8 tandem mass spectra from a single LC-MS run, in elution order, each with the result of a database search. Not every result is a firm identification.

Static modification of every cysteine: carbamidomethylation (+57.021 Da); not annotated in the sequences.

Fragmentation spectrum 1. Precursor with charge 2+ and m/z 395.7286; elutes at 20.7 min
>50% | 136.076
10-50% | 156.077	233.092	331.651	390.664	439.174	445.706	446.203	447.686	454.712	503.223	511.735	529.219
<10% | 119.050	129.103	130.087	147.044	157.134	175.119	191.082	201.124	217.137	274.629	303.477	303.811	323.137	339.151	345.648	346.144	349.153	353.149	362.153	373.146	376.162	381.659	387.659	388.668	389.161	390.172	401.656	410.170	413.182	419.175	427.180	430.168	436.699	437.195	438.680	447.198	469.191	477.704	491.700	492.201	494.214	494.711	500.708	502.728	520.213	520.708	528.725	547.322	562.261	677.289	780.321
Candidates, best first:
#1 AIIMTGGK (50%)
#2 another sequence or form (50%)
Interpreted peaks: y1-H2O = 129.10, y1-NH3 = 130.09, a2 = 157.13

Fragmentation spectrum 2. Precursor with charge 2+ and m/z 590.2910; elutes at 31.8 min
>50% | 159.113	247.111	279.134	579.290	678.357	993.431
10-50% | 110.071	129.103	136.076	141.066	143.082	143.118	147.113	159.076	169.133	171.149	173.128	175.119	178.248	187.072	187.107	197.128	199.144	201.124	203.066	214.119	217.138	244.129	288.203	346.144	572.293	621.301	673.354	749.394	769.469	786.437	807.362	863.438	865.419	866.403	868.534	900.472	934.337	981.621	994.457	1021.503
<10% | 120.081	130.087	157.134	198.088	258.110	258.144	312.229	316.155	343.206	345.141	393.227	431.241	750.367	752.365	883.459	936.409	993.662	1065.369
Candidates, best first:
#1 ASGTNAVGEAFR (99%)
Calculated mass: 1178.5680 Da
Interpreted peaks: F immonium = 120.08, b2-H2O = 141.07, b2 = 159.08, y1 = 175.12, b3-H2O = 198.09, internal GEA = 258.11, y3 = 393.23, y5 = 579.29, y6 = 678.36, y7 = 749.39, y8 = 863.44, y10 = 1021.50

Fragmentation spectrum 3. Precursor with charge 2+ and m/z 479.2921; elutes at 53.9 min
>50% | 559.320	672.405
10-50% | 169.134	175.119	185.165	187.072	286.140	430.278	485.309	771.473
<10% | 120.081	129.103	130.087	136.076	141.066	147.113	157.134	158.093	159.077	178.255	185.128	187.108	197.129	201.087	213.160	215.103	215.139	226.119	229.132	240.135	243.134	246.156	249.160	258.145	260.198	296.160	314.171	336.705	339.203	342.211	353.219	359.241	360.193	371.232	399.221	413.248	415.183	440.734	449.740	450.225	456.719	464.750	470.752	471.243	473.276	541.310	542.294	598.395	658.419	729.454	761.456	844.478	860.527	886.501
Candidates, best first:
#1 PVYIPQIK (90%)
Calculated mass: 956.5695 Da
Interpreted peaks: y1-H2O = 129.10, y1-NH3 = 130.09, Y immonium = 136.08, y1 = 147.11, a2 = 169.13, b2 = 197.13, y2 = 260.20, b3 = 360.19, y3-NH3 = 371.23, b4 = 473.28, y4 = 485.31, y5 = 598.40, y6 = 761.46, y7 = 860.53

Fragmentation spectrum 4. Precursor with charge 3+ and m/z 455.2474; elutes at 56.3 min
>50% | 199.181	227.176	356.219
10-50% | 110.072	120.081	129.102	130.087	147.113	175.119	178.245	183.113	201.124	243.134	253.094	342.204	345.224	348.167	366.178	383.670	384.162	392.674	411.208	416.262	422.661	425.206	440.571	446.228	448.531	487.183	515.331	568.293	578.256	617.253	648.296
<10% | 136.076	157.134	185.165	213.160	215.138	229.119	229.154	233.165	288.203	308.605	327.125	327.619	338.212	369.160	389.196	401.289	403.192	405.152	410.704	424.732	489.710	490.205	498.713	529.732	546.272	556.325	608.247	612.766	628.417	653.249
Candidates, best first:
#1 ALVVTTPEVAAVR with a calcium ion in place of two protons (+37.947 Da); the site is not settled (40%)
#2 another sequence or form (60%)
Interpreted peaks: a2 = 157.13, y1 = 175.12, y3 = 345.22, y4 = 416.26, y5 = 515.33

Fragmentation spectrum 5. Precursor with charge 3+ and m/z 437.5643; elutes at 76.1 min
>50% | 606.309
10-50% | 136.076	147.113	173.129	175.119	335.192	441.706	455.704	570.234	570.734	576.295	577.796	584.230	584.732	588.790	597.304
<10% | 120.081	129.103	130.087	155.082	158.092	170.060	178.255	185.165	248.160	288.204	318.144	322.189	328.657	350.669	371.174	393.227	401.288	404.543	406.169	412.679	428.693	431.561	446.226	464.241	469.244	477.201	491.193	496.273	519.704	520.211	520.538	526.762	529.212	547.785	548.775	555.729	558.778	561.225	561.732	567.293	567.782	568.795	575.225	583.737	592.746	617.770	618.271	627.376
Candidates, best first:
#1 VGYGVAVPEIIR plus a calcium ion in place of two protons (+37.947 Da), site not determined (90%)
Interpreted peaks: a2 = 129.10, Y immonium = 136.08, y1-NH3 = 158.09, y1 = 175.12, y2 = 288.20, y3 = 401.29, y11+++ = 404.54, precursor-H2O+++ = 431.56, internal VPE[Cation:Ca]I = 477.20, y10-H2O++ = 568.80, y10++ = 577.80, y11-H2O++ = 597.30, y11++ = 606.31

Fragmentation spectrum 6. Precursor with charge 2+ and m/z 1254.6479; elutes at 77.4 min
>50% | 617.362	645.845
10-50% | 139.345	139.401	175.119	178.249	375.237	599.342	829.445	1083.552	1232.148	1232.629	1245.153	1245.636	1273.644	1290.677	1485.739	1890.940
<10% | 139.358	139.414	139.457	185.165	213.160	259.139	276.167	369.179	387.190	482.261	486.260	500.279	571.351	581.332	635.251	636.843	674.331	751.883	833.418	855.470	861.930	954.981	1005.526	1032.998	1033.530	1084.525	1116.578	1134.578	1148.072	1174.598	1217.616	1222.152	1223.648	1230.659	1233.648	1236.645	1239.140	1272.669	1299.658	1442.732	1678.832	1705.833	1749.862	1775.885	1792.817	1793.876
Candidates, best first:
#1 LVETGVVSGYPDGTFRPDLEVTR via the M+1 peak (99%)
Calculated mass: 2506.2704 Da
Interpreted peaks: y1 = 175.12, a2 = 185.17, b2 = 213.16, y2-NH3 = 259.14, y2 = 276.17, y3 = 375.24, internal VETG = 387.19, b5-H2O = 482.26, b5 = 500.28, a6 = 571.35, b6-H2O = 581.33, b6 = 599.34, y5 = 617.36, y11-H2O++ = 636.84, y11++ = 645.85, internal PDGTFR = 674.33, y13++ = 751.88, y7 = 829.45, y14++ = 833.42, y15++ = 861.93, y17++ = 954.98, b10 = 1005.53, y20++ = 1083.55, b21++ = 1116.58, y21++ = 1148.07, b12 = 1217.62, y10 = 1233.65, precursor-H2O++ = 1245.15, precursor-NH3++ = 1245.64, y11-H2O = 1272.67, y11-NH3 = 1273.64, y11 = 1290.68, y13-NH3 = 1485.74, b16 = 1678.83, y15-NH3 = 1705.83, b17 = 1775.89, b18 = 1890.94

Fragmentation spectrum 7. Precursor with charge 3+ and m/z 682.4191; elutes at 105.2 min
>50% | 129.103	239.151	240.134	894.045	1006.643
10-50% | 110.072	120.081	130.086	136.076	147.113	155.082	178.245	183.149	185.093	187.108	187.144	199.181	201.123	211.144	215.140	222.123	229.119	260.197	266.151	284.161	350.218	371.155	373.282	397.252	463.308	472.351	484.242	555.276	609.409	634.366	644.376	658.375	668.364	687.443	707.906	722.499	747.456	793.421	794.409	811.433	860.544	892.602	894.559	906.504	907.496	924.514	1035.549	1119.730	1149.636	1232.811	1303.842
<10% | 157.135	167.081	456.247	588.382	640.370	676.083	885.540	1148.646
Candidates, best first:
#1 QKPGTDLALLNGLLHVIIK via the M+2 peak (99%)
Calculated mass: 2042.2252 Da
Interpreted peaks: H immonium = 110.07, b2-H2O++ = 120.08, y1-H2O = 129.10, y1-NH3 = 130.09, y1 = 147.11, internal PG = 155.08, y3++ = 187.14, internal DL-CO = 201.12, internal DL = 229.12, b2-H2O = 239.15, b2-NH3 = 240.13, y2 = 260.20, internal LHV = 350.22, internal PGTD = 371.16, y3 = 373.28, y4 = 472.35, internal PGTDL = 484.24, internal PGTDLA = 555.28, y5 = 609.41, y6 = 722.50, b8-H2O = 793.42, b8-NH3 = 794.41, b8 = 811.43, y17-NH3++ = 885.54, y8 = 892.60, y17++ = 894.05, b9-H2O = 906.50, b9-NH3 = 907.50, b9 = 924.51, y9 = 1006.64, y10 = 1119.73, y11 = 1232.81, y12 = 1303.84

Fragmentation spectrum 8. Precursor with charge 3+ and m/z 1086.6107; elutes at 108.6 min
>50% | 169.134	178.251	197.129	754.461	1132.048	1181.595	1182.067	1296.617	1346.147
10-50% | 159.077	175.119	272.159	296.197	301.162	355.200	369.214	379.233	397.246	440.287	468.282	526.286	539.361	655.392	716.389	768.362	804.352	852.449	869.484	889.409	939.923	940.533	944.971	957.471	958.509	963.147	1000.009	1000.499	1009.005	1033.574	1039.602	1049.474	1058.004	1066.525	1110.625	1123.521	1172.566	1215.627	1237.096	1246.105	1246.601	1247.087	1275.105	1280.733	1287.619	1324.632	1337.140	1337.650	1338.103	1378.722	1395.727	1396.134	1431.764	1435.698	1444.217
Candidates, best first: not identified

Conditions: Sample: Moorella thermoacetica ATCC 39073. Experimental condition: strain: ATCC 39073. Proteins were subjected to digestion with trypsin. Note that the data were acquired on Orbitrap Fusion Lumos with HCD fragmentation.